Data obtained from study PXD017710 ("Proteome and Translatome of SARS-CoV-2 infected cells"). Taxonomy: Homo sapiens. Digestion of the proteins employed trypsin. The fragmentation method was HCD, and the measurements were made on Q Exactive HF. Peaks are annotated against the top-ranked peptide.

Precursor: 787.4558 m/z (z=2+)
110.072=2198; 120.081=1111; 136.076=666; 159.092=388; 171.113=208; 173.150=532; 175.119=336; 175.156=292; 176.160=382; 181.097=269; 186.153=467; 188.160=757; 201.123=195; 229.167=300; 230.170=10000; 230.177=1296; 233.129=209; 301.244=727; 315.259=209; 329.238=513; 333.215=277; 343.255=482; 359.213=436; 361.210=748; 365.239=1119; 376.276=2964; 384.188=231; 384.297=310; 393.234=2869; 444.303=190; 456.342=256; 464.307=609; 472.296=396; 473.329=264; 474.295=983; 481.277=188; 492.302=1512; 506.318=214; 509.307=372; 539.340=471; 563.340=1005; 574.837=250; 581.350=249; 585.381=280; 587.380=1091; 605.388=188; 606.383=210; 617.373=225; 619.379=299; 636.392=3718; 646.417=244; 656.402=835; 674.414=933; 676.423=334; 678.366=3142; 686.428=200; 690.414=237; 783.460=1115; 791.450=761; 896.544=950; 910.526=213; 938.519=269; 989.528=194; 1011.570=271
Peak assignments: 376.28 y1 +K[+229.1629], 539.34 y2 +Y, 636.39 y3 +P, 783.46 y4 +F, 896.54 y5 +L, 1011.57 y6 +N[+0.9840], 393.23 b1 +[+229.1629]-Y, 492.30 b2 +V, 563.34 b3 +A, 678.37 b4 +N[+0.9840], 791.45 b5 +L, 938.52 b6 +F, 474.30 b2-H2O, 365.24 a1, 464.31 a2, 910.53 a6, 171.11 int(VA), 120.08 Imm-F, 136.08 Imm-Y, 230.17 tag ion
Rank 1: [+229.1629]-YVAN[+0.9840]LFPYK[+229.1629]
Confidence: about even
Not ruled out: [+229.1629]-YVAN[+0.9840]IFPYK[+229.1629] (about even)